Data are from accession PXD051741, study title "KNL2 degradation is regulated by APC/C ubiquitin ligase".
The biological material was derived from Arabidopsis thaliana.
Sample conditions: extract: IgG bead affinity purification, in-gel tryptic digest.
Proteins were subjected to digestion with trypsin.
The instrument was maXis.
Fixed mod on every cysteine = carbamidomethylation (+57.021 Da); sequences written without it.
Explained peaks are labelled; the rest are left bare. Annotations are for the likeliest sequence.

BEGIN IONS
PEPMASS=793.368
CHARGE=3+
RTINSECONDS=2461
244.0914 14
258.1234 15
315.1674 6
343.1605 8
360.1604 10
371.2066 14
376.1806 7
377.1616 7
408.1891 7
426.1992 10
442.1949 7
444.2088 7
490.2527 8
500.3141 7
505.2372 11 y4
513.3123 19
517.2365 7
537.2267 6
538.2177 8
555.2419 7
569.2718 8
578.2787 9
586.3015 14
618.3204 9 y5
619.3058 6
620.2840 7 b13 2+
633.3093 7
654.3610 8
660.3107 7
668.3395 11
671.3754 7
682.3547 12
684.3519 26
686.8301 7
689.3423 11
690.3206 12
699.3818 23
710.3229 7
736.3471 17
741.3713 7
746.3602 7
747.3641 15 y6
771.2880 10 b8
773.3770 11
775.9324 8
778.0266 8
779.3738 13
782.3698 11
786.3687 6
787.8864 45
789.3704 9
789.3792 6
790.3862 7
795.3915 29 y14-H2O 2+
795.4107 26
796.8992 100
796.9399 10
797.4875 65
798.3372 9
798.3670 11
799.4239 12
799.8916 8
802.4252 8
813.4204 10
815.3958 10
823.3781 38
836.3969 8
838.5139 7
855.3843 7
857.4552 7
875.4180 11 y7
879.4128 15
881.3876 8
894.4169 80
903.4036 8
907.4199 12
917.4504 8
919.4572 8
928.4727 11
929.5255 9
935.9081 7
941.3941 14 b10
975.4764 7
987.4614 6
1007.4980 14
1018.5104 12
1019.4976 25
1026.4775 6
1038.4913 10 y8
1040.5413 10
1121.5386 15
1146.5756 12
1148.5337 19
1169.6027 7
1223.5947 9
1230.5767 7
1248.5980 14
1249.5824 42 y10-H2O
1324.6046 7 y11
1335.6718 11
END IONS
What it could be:
1. SSHASDDALGIGQTYQEISNER (90%)
Bonds covered: 9 of 21 | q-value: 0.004 | Measured neutral mass: 2377.082 Da